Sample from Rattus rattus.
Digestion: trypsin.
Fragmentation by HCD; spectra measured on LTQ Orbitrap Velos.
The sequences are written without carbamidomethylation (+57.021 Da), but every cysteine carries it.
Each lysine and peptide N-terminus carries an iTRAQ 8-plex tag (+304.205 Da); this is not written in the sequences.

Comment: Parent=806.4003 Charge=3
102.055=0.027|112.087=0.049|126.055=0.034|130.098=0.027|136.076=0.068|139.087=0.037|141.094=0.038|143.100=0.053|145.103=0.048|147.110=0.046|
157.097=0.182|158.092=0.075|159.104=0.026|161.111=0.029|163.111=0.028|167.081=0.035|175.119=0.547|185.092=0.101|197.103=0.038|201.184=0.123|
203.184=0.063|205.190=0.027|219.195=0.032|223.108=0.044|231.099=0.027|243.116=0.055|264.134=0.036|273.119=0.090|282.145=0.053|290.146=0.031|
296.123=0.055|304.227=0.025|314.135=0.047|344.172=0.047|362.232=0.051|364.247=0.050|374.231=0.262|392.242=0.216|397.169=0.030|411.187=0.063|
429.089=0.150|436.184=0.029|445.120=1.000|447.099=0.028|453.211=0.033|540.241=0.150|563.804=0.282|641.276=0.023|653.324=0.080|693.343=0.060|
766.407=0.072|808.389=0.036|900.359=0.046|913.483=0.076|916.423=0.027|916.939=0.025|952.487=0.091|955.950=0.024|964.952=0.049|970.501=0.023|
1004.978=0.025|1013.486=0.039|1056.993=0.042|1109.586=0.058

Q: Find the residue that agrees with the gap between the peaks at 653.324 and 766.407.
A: Gap 113.083: leucine or isoleucine (L/I), residue mass 113.084.

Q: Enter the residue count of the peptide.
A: It has 19 residues.

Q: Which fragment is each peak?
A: y1 at 175.119; y2 at 290.146; y3 at 453.211; y4 at 540.241; y5 at 653.324; y6 at 766.407; y7 at 913.483; y9^2+ at 563.804; y12^2+ at 693.343; y14^2+ at 808.389; y16^2+ at 916.423; y17^2+ at 964.952; y18^2+ at 1013.486; b1 at 392.242; y1-NH3 at 158.092; y2-NH3 at 273.119; y3-NH3 at 436.184; y17-H2O^2+ at 955.950; a1 at 364.247; int(PPS-H2O) at 264.134; int(PPS) at 282.145; int(PSE-H2O) at 296.123; int(PSE) at 314.135; int(PPSE) at 411.187; int(PPSETE) at 641.276; imm E at 102.055; imm R-NH3 at 112.087; imm Y at 136.076; y16^2+ M+1 at 916.939

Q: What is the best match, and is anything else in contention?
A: {"SPPSETEGSDGRFLISYDR": "99%"}